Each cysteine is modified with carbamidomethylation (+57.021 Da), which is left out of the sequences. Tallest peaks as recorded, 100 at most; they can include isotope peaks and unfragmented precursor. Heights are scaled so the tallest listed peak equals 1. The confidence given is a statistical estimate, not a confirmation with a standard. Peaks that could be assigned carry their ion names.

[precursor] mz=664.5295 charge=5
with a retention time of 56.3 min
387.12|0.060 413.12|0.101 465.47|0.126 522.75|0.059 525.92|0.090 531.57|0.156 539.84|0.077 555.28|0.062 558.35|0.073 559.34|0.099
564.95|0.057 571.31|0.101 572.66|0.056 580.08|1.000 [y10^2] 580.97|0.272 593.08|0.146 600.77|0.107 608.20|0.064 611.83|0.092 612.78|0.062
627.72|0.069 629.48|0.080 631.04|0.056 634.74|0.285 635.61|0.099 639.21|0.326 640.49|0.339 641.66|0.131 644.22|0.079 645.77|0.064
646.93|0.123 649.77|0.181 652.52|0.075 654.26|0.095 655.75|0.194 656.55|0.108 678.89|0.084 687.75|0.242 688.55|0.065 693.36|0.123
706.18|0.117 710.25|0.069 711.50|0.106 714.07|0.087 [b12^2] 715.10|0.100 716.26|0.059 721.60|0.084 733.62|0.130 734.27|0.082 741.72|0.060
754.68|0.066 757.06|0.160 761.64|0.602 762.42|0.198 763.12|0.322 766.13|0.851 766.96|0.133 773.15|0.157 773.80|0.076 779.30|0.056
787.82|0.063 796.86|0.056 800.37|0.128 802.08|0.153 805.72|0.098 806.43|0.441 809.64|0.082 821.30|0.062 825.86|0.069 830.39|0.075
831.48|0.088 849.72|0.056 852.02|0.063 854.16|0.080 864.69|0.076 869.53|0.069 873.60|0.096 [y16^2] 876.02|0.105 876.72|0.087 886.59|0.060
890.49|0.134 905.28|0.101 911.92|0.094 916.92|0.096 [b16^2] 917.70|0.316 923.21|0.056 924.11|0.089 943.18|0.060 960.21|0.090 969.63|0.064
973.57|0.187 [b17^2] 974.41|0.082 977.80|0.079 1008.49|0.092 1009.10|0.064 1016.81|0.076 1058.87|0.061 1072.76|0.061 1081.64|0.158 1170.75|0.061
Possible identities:
1) VCEYVGTLEHTHFSDGISQPPLTIHQPQK (probable, 95%)
PTMs: only the fixed ones
Monoisotopic mass: 3317.6139 Da
Mass error: -0.8 ppm
Intensity explained: 11%
Bond coverage: 5 of 28
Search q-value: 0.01
Organism: Mus musculus
Observed mass: 3317.611 Da
Residues the ladder does not order: V1-H12, S14-G16, S18-Q19, P20-K29

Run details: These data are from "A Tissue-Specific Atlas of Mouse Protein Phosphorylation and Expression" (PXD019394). organism=Mus musculus. Proteins were subjected to digestion with trypsin. Instrument: LTQ Orbitrap; fragmentation: CID. MS2 resolution: low (0.5 m/z tolerance).